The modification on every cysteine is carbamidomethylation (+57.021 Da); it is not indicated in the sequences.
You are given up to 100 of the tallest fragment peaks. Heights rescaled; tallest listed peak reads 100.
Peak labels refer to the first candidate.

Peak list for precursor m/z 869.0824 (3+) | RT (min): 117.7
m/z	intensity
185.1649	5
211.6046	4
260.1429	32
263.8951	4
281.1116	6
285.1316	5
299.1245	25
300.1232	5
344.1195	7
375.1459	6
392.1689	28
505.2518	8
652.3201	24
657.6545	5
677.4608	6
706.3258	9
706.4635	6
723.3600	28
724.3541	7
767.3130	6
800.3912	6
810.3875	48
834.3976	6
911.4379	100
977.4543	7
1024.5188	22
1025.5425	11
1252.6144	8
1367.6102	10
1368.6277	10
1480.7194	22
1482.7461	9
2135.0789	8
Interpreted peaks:
mz,ion
260.1429,b2
285.1316,FH internal
344.1195,DNN internal
375.1459,y3-NH3
392.1689,y3
505.2518,y4
652.3201,y5
706.3258,y6-NH3
723.3600,y6
810.3875,y7
911.4379,y8
977.4543,b17(2+)
1024.5188,y9
1252.6144,y11
1480.7194,y13
Interpretation: MKTEDFHHVIDNNLTSAFIGCR
Confidence in the match: 0.99
Molecular formula: C112H173N33O35S2
Calculated monoisotopic mass: 2604.2213 Da
Precursor mass error: +1.6 ppm
Matched intensity: 72%
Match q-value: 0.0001
Residues whose order the peaks leave open: M1-K2, T3-V9, I10-D11, G20-R22

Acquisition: The sample: organism: Helicobacter pylori. The protease used was trypsin.